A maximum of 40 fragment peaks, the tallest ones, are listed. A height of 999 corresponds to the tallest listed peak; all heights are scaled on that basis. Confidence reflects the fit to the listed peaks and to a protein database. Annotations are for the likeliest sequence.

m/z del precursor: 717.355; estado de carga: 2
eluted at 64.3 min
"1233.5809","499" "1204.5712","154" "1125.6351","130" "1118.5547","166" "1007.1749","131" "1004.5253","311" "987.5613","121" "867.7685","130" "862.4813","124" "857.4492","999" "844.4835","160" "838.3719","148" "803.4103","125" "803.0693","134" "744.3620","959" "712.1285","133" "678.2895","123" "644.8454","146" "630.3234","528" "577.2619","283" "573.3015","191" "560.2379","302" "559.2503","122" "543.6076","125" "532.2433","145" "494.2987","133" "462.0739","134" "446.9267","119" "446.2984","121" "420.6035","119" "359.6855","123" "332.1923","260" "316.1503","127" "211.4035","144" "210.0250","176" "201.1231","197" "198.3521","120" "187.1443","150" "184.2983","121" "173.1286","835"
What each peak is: 173.1286: a2; 201.1231: b2; 316.1503: b3; 332.1923: y4; 559.2503: b5-H2O; 560.2379: b5-NH3; 573.3015: y7; 577.2619: b5; 630.3234: y8; 744.3620: y9; 857.4492: y10; 1004.5253: y11; 1118.5547: y12; 1233.5809: y13
Peptide matches: {"SLDNFLNGPGSGGKA": 0.99}
Molecular formula: C61H96N18O22
Share of listed intensity explained: 62%
Observed mass: 1432.695 Da
Residues whose order the peaks leave open: S1-L2, P9-S11, G12-A15

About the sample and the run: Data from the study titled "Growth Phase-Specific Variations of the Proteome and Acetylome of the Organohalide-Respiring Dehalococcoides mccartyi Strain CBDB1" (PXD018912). The sample was taken from Dehalococcoides mccartyi CBDB1. Digestion enzyme: trypsin.